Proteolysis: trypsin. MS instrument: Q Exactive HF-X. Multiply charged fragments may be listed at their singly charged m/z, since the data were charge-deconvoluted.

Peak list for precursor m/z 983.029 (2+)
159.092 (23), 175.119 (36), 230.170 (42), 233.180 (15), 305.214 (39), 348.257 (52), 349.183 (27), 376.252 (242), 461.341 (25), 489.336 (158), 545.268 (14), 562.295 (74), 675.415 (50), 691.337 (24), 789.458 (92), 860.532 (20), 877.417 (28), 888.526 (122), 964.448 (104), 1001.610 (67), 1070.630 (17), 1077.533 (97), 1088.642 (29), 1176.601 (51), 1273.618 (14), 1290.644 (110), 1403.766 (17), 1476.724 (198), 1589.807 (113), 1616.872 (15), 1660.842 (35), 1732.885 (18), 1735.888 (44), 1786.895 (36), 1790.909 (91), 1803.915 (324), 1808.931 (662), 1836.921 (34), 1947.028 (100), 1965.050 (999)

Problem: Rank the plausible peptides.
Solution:
1. (tmtpro)-AIWNVISWENVSSR 0.99

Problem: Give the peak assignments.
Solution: 1965.050 = prec, 376.252 = b1, 1476.724 = y12, 489.336 = b2, 888.526 = b5, 1589.807 = y13, 1290.644 = y11, 964.448 = y8, 1077.533 = y9, 789.458 = b4, 562.295 = y5, 1001.610 = b6, 348.257 = a1, 1176.601 = y10, 675.415 = b3, 305.214 = intact tag, 175.119 = y1, 1088.642 = b7, 877.417 = y7, 349.183 = y3, 461.341 = a2, 691.337 = y6, 159.092 = imm W, 860.532 = a5, 1070.630 = b7-H2O, 1403.766 = b9, 1616.872 = b11, 1273.618 = y11-NH3, 545.268 = y5-NH3